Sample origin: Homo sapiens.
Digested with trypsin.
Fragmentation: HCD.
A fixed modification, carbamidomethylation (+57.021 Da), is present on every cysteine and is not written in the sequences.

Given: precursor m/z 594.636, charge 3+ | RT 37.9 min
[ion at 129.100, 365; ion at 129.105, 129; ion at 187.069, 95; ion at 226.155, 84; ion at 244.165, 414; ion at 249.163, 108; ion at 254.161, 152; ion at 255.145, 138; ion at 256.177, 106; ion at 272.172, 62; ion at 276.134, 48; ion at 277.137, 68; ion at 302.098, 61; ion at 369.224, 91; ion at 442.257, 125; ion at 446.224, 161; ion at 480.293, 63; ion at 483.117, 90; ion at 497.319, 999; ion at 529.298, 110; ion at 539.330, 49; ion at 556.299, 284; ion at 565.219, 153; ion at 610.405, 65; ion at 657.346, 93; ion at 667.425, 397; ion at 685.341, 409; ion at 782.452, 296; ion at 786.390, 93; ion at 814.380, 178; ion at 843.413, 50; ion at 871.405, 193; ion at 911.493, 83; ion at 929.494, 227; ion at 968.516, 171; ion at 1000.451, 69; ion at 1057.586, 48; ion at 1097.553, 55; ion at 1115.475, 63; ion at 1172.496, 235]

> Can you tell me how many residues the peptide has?
15 residues long.

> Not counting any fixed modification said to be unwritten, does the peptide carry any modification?
No, nothing to report.

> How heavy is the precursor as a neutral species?
Using (m/z − 1.00728) × 3, the mass is 1780.886 Da.

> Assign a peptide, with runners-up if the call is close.
RVWNEEGEDGLPRPK
Certainty: very strong

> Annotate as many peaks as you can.
129.100: y1-H2O
187.069: int. EG
226.155: y2-H2O
244.165: y2
249.163: y4^2
254.161: int. PR
256.177: b2
302.098: int. GED
442.257: b3
480.293: y4-NH3
497.319: y4
556.299: b4
610.405: y5
657.346: a5
667.425: y6
685.341: b5
782.452: y7
786.390: a6
814.380: b6
843.413: a7
871.405: b7
911.493: y8
968.516: y9
1000.451: b8
1097.553: y10
1115.475: b9
1172.496: b10

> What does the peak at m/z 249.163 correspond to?
That peak, m/z 249.163, is y4^2: the last 4 residues (PRPK), charge 2+.

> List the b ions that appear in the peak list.
b2, b3, b4, b5, b6, b7, b8, b9 and b10.